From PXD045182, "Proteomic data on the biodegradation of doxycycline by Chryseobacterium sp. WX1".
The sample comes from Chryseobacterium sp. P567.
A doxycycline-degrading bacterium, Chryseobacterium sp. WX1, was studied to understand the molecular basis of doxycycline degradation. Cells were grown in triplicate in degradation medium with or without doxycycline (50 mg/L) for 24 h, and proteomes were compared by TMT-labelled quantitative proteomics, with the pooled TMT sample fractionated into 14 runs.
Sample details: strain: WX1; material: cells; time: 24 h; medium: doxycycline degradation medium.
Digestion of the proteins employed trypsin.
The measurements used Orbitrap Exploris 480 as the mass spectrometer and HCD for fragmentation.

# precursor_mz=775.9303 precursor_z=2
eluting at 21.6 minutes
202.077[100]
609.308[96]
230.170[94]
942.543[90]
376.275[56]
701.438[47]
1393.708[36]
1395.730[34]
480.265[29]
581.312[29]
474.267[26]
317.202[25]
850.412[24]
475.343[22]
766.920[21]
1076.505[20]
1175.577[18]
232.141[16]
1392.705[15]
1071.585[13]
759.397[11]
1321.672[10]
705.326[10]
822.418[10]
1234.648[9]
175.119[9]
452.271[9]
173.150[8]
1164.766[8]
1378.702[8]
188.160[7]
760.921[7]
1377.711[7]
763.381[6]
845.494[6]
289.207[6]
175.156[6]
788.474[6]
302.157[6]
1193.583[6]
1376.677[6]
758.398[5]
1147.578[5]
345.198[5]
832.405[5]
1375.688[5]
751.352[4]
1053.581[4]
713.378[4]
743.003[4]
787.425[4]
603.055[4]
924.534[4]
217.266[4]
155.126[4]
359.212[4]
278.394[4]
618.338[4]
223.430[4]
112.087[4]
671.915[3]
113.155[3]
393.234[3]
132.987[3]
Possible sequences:
* [+229.1629]-SYEPGSPEVK[+229.1629], 99%
Chemical formula: C64[13C]8H113N13[15N]2O22 | Error: +4.3 ppm | Intensity explained: 61% | Bond coverage: 8 of 9 | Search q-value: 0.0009 | Protein match: L-glutamate gamma-semialdehyde dehydrogenase (pruA, A0A1Z3W2Z1) | Cleavage: one end was not made by the enzyme | Stretches of unproven order: P7-E8
Labelled peaks:
202.077[100] (n/a)
609.308[96] (b(3))
230.170[94] (intact tag)
942.543[90] (y(7))
376.275[56] (y(1))
701.438[47] (y(4))
1393.708[36] (n/a)
1395.730[34] (n/a)
480.265[29] (b(2))
581.312[29] (a(3))
474.267[26] (n/a)
317.202[25] (b(1))
850.412[24] (b(6))
475.343[22] (y(2))
766.920[21] (prec-H2O++)
1076.505[20] (b(8))
1175.577[18] (b(9))
232.141[16] (n/a)
1392.705[15] (n/a)
1071.585[13] (y(8))
759.397[11] (n/a)
1321.672[10] (n/a)
705.326[10] (n/a)
822.418[10] (a(6))
1234.648[9] (y(9))
175.119[9] (n/a)
452.271[9] (a(2))
173.150[8] (n/a)
1164.766[8] (n/a)
1378.702[8] (n/a)
188.160[7] (n/a)
760.921[7] (n/a)
1377.711[7] (n/a)
763.381[6] (b(5))
845.494[6] (y(6))
289.207[6] (a(1))
175.156[6] (n/a)
788.474[6] (y(5))
302.157[6] (n/a)
1193.583[6] (n/a)
1376.677[6] (n/a)
758.398[5] (n/a)
1147.578[5] (a(9))
345.198[5] (n/a)
832.405[5] (b(6)-H2O)
1375.688[5] (n/a)
751.352[4] (n/a)
1053.581[4] (y(8)-H2O)
713.378[4] (n/a)
743.003[4] (n/a)
787.425[4] (n/a)
603.055[4] (n/a)
924.534[4] (y(7)-H2O)
217.266[4] (n/a)
155.126[4] (n/a)
359.212[4] (n/a)
278.394[4] (n/a)
618.338[4] (n/a)
223.430[4] (n/a)
112.087[4] (n/a)
671.915[3] (n/a)
113.155[3] (n/a)
393.234[3] (n/a)
132.987[3] (n/a)